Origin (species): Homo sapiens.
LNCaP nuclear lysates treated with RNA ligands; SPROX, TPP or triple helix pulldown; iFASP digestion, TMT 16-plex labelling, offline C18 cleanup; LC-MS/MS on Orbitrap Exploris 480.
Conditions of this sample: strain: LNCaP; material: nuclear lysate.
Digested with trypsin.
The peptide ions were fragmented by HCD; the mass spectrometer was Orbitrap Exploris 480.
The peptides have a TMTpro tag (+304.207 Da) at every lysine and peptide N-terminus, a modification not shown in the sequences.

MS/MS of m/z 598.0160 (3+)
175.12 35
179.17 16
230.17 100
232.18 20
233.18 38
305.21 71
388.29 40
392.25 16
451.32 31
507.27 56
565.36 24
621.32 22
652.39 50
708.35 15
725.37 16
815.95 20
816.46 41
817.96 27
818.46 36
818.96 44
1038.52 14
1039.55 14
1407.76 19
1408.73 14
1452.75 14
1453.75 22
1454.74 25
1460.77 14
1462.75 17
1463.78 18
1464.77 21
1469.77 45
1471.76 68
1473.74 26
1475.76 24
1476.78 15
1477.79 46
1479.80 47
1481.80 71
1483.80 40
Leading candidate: SDNSKSNK (near certain, 99%)
Mods: only the fixed ones | Formula: C57[13C]21H133N15[15N]6O25 | Precursor mass error: -2.6 ppm | Share of listed intensity explained: 22% | Species: Homo sapiens | Stretches of unproven order: none
Ions assigned: 451.32 = y1, 565.36 = y2, 652.39 = y3, 392.25 = b1, 507.27 = b2, 621.32 = b3, 708.35 = b4, 305.21 = whole tag